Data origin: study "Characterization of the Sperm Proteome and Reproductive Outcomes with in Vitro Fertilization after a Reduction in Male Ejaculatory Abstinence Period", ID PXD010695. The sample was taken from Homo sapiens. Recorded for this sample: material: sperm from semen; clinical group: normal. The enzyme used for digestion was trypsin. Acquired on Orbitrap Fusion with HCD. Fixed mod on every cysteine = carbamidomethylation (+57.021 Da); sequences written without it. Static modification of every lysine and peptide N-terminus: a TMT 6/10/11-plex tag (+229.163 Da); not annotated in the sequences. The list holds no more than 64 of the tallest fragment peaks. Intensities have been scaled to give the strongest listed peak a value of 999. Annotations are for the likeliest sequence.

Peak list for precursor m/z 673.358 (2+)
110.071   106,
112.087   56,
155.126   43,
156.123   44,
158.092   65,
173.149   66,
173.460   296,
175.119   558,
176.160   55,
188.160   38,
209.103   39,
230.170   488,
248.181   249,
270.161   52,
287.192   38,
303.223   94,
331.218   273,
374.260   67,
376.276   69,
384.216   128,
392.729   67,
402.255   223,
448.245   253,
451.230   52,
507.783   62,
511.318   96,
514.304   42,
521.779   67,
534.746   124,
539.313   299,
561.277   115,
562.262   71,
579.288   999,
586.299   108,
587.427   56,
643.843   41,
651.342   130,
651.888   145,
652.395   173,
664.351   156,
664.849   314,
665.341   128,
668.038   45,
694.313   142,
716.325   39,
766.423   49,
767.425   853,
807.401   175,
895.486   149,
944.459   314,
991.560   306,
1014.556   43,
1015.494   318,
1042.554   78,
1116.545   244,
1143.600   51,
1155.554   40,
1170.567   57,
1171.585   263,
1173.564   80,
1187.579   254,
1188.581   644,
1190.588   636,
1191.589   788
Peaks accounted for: y1 at 175.12, y3 at 451.23, y4 at 579.29, y5 at 694.31, y6 at 807.40, y7 at 944.46, y8 at 1015.49, b1 at 331.22, b2 at 402.26, b3 at 539.31, b4 at 652.40, b5 at 767.43, b5++ at 384.22, b6 at 895.49, b6++ at 448.25, b7 at 1042.55, b7++ at 521.78, b8 at 1171.59, b8++ at 586.30, y1-NH3 at 158.09, y4-H2O at 561.28, y4-NH3 at 562.26, a1 at 303.22, a2 at 374.26, a3 at 511.32, a7 at 1014.56, a8 at 1143.60, prec-H2O++ at 664.35, prec-NH3++ at 664.85, internal AH at 209.10, Imm-H at 110.07, Imm-R-NH3 at 112.09, cleaved tag at 230.17
First choice: TAHLDQFER (almost certain)
Modified residues: only the fixed ones
Monoisotopic mass: 1344.6989 Da
Intensity explained: 59%
Bonds covered: 8 of 8
Protein: cAMP-dependent protein kinase catalytic subunit alpha (PRKACA, P17612)
Protein positions: 38-46
Protein's organism: Homo sapiens
Measured neutral mass: 1344.701 Da
Cleavage: one end was not made by the enzyme
Stretches of unproven order: none